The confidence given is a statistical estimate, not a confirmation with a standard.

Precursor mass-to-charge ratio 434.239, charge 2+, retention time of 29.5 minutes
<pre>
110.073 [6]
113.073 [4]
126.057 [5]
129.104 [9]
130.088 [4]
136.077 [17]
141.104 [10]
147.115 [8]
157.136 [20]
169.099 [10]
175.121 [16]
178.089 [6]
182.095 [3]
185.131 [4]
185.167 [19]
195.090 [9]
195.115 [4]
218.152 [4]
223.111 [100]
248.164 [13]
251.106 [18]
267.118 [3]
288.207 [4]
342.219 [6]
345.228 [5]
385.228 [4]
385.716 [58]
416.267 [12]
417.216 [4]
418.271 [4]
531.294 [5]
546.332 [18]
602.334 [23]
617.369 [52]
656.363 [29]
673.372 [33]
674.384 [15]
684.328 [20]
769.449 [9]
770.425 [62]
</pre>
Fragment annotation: 129.104 y1-H2O, 130.088 y1-NH3, 136.077 Y immonium, 147.115 y1, 223.111 a2, 248.164 y2, 251.106 b2, 418.271 y4, 546.332 y6, 617.369 y7
Proposed peptide: SYAGAGLTK (prob. 99%)
Modified residues: none | Theoretical neutral mass: 866.4498 Da | Explained intensity: 37% | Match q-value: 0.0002 | Measured neutral mass: 866.463 Da | Residues whose order the peaks leave open: S1-Y2, G4-A5, G6-L7

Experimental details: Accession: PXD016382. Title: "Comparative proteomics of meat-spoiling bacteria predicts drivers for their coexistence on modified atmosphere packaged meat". Conditions of this sample: material: bacterial cells; medium: meat simulation medium; time: exponential growth phase. Proteins were cut into peptides with trypsin. Acquired on Q Exactive HF-X with HCD.